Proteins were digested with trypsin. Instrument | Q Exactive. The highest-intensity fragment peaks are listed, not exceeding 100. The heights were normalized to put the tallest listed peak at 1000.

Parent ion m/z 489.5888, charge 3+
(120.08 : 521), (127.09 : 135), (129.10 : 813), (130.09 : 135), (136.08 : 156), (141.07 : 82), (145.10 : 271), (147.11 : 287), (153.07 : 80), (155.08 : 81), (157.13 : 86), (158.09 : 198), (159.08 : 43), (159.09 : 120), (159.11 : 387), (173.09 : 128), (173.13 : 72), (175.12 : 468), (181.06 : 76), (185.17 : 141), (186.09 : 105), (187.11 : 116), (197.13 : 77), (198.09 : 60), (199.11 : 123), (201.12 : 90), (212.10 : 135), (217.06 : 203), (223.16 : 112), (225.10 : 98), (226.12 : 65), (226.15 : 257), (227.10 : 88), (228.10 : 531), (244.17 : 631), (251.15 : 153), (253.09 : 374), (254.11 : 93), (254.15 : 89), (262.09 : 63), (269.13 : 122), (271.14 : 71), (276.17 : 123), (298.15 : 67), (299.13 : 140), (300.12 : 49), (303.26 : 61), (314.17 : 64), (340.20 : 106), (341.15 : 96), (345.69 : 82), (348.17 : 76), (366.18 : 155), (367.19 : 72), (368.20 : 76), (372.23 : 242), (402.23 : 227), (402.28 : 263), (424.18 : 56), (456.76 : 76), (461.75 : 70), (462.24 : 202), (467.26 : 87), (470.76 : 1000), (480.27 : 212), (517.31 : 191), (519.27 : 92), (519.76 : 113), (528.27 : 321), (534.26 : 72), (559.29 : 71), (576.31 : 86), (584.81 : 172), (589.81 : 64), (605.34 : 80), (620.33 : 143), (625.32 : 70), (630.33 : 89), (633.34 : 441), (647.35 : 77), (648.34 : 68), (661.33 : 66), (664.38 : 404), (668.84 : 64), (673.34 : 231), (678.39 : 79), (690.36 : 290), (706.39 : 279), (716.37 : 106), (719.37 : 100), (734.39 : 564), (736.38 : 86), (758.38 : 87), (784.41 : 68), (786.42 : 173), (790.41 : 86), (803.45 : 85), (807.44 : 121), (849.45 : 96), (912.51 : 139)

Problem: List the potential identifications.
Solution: (ac)-ANALDHLNSGRTR
Chance of being right: 0.99

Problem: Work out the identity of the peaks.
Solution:
| m/z | ion |
|---|---|
| 175.12 | y1 |
| 276.17 | y2 |
| 690.36 | y6 |
| 345.69 | y6++ |
| 803.45 | y7 |
| 402.23 | y7++ |
| 470.76 | y8++ |
| 528.27 | y9++ |
| 584.81 | y10++ |
| 620.33 | y11++ |
| 228.10 | b2 |
| 299.13 | b3 |
| 158.09 | y1-NH3 |
| 559.29 | y5-NH3 |
| 673.34 | y6-NH3 |
| 786.42 | y7-NH3 |
| 461.75 | y8-H2O++ |
| 462.24 | y8-NH3++ |
| 519.27 | y9-H2O++ |
| 519.76 | y9-NH3++ |
| 668.84 | y12-NH3++ |
| 271.14 | a3 |
| 366.18 | LDH internal |